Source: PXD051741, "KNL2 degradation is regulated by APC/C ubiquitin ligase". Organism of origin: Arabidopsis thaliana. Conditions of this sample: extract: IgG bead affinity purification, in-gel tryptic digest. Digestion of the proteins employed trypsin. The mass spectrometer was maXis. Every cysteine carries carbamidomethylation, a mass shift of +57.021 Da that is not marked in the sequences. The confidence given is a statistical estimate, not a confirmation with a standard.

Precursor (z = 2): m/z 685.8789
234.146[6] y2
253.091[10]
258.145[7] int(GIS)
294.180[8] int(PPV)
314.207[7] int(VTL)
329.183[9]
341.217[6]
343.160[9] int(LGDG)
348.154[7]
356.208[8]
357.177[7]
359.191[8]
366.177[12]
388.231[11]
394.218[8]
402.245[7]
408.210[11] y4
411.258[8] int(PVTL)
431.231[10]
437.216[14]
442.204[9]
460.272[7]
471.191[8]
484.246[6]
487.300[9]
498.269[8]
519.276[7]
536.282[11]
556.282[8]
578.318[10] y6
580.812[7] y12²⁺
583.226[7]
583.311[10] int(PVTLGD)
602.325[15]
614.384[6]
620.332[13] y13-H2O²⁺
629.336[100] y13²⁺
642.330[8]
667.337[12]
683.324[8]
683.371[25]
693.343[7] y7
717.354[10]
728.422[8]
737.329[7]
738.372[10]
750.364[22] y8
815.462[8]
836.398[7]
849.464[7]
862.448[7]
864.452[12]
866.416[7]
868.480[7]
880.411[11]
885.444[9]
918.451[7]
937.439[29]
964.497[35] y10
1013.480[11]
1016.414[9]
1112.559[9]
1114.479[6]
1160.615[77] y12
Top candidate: LPPVTLGDGISSSK
Confidence: high, 99%
PTMs: none; Elemental formula: C60H103N15O21; Calculated mass: 1369.7453 Da; Error: -1.5 ppm; Matched intensity: 43%; Cleavages seen: 8 of 13; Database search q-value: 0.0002; Stretches of unproven order: P3-V4, T5-L6, G9-I10, S13-K14
Another precursor seems to contribute: EDEERLDEVGYDDVGGVR (3+, m/z 684.64): y4 388.231, y5 487.300, y6 602.325, y7 717.354, y9 937.439, b8 1016.414